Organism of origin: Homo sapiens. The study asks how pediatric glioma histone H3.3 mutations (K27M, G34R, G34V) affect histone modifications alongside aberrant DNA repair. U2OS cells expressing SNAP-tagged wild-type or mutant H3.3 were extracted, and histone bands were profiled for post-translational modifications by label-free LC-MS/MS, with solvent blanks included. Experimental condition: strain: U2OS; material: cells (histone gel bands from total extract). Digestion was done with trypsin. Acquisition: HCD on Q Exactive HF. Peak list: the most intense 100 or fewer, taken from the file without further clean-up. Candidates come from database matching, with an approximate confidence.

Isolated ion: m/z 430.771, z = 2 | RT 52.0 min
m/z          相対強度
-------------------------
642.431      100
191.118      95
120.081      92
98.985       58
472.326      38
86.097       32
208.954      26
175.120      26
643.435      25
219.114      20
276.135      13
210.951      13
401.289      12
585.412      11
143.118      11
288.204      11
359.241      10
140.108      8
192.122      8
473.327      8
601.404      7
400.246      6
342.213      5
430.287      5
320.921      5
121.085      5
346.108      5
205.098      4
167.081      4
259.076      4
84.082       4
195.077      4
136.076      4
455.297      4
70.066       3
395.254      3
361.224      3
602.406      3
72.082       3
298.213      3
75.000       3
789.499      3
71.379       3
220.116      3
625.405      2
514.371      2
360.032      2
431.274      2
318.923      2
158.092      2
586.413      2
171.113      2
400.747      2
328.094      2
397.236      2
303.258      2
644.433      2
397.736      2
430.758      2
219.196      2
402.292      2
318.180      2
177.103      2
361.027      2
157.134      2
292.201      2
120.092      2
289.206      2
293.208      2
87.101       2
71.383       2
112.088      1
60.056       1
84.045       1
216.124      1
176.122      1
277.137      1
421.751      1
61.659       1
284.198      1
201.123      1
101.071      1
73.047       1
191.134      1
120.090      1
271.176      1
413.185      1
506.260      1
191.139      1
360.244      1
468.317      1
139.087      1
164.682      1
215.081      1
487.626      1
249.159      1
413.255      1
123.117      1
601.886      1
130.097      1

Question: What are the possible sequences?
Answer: AFGILK[Propionyl]R (confidence 90%)

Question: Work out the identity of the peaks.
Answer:
642.43: y5
191.12: a2
120.08: immonium F
472.33: y3
86.10: immonium L/I
175.12: y1
643.44: y5 13C
219.11: b2
276.14: b3
585.41: y4
143.12: int GI-CO
359.24: y2
192.12: a2 13C
473.33: y3 13C
342.21: y2-NH3
121.09: immonium F 13C
205.10: int FG
455.30: y3-NH3
395.25: y6^2
298.21: int LK[Propionyl]
789.50: y6
220.12: b2 13C
625.41: y5-NH3
158.09: y1-NH3
586.41: y4 13C
171.11: int GI
644.43: y5 13C2
318.18: int FGI
177.10: int FG-CO
293.21: y4^2
87.10: immonium L/I 13C
112.09: immonium R-NH3
176.12: y1 13C
277.14: b3 13C
284.20: int GIL
360.24: y2 13C
468.32: int GILK[Propionyl]

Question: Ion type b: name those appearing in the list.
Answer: b2 and b3.

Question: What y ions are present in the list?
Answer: y1, y2, y3, y4, y5 and y6.